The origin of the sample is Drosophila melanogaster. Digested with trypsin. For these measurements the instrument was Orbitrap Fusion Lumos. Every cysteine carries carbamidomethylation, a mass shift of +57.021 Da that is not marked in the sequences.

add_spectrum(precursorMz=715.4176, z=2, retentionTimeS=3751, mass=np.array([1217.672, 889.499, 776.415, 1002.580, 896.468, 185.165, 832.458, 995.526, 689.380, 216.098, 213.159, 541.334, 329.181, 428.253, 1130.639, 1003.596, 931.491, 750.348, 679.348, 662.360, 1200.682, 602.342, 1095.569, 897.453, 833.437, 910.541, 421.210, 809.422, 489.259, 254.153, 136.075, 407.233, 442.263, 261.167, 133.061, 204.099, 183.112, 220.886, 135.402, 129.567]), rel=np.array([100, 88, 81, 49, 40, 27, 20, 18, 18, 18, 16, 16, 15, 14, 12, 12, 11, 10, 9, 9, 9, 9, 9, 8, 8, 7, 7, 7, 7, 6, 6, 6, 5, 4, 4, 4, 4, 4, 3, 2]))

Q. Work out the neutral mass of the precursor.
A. 1428.821 Da = 2 × (m/z − 1.00728).

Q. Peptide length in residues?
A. 13 residues in total.

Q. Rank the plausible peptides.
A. IVSQLISSLDNLK
Probability correct: 99%
Other candidates: -

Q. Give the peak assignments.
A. 185.165: a2, 213.159: b2, 216.098: internal SQ, 329.181: internal SQL, 428.253: b4, 442.263: internal SQLI, 541.334: b5, 602.342: y5, 689.380: y6, 776.415: y7, 889.499: y8, 1002.580: y9, 1130.639: y10, 1217.672: y11

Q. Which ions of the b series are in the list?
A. b2, b4 and b5.

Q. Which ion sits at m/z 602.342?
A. For m/z 602.342, the assignment is y5: the last 5 residues (LDNLK), charge 1+.

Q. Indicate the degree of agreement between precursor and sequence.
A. Theory gives m/z 715.4167; the error is then +1.3 ppm.

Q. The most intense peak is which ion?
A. Assignment for m/z 1217.672: y11, i.e. the last 11 residues (SQLISSLDNLK), charge 1+.